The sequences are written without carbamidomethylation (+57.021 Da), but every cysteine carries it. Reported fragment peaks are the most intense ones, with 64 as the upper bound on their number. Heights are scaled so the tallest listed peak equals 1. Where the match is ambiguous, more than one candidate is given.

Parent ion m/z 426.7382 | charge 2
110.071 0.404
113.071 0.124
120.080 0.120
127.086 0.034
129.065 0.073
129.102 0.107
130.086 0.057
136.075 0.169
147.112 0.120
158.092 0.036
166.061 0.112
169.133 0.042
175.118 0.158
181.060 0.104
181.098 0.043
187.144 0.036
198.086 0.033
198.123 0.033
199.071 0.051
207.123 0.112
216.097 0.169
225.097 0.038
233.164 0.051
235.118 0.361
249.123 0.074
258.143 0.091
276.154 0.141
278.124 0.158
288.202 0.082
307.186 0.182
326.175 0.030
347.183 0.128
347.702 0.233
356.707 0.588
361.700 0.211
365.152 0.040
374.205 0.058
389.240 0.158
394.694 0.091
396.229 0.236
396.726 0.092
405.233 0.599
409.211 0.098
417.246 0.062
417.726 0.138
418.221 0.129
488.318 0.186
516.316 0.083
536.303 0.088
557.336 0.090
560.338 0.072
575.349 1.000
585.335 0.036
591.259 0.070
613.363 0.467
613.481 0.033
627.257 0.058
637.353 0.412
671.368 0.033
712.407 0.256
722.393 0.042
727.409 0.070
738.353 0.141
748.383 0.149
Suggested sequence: (+43.01)-PHSVTLR
Confidence: more likely than not
Precursor neutral mass: 851.462 Da
Identified fragments: 110.071 is H immonium | 113.071 is a1 | 158.092 is y1-NH3 | 175.118 is y1 | 278.124 is b2 | 288.202 is y2 | 347.702 is y6-H2O++ | 356.707 is y6++ | 365.152 is b3 | 417.726 is precursor-H2O++ | 418.221 is precursor-NH3++ | 488.318 is y4 | 557.336 is y5-H2O | 575.349 is y5 | 712.407 is y6

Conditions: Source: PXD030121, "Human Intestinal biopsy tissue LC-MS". The sample analysed here came from Homo sapiens. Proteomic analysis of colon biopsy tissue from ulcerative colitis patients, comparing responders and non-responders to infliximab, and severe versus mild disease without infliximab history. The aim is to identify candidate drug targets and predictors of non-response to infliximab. Sample conditions: material: colon biopsy tissue; clinical group: severe ulcerative colitis; treatment: none (no infliximab history). Cleaved with trypsin. Run on Orbitrap Exploris 480, fragmented with HCD.